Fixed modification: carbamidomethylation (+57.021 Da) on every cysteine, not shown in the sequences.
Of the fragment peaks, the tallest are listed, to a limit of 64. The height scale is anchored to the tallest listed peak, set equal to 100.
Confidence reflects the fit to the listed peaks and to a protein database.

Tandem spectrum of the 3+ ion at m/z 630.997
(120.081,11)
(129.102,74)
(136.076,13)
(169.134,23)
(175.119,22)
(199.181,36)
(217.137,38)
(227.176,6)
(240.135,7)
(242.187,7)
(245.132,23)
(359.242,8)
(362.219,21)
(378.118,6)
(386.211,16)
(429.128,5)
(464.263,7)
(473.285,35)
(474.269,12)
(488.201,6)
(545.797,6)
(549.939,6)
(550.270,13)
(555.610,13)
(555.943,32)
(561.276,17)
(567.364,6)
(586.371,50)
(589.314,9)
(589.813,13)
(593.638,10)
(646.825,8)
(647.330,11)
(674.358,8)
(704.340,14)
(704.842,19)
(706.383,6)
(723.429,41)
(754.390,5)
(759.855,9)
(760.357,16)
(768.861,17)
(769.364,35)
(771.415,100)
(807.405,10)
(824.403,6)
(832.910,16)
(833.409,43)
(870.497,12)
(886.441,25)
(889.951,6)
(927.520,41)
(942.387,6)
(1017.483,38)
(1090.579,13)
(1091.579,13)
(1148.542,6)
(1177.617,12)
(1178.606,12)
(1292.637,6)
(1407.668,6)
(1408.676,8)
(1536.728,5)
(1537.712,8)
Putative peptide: LLKEDDSYGFHLNAIR
Estimated probability: 0.99
Also possible: none close
PTMs: none | Elemental formula: C85H131N23O26 | Share of listed intensity explained: 49% | Backbone bonds with an ion: 13 of 15 | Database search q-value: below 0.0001 | Protein's organism: Mus musculus
Assignments: {"120.081": "imm. F", "136.076": "imm. Y", "169.134": "b3-H2O^2+", "175.119": "y1", "199.181": "a2", "227.176": "b2", "242.187": "internal-LK", "359.242": "y3", "362.219": "y6^2+", "464.263": "y8^2+", "473.285": "y4", "488.201": "internal-KEDD", "545.797": "y9^2+", "555.610": "y14^3+", "586.371": "y5", "589.314": "y10^2+", "589.813": "y10^2+ iso1", "646.825": "y11^2+", "647.330": "y11^2+ iso1", "704.340": "y12^2+", "704.842": "y12^2+ iso1", "723.429": "y6", "759.855": "y13-H2O^2+", "760.357": "y13-H2O^2+ iso1", "768.861": "y13^2+", "824.403": "y14-NH3^2+", "832.910": "y14^2+", "870.497": "y7", "927.520": "y8", "1090.579": "y9", "1091.579": "y9 iso1", "1177.617": "y10", "1292.637": "y11", "1407.668": "y12", "1408.676": "y12 iso1", "1536.728": "y13"}

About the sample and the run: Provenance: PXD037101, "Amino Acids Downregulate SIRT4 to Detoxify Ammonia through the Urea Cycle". Organism: Mus musculus. Sample conditions: material: liver; extract: carbamyl-lysine peptide immunoenrichment. The digest was prepared with trypsin. Fragment spectra were generated by HCD and measured on Orbitrap Fusion Lumos.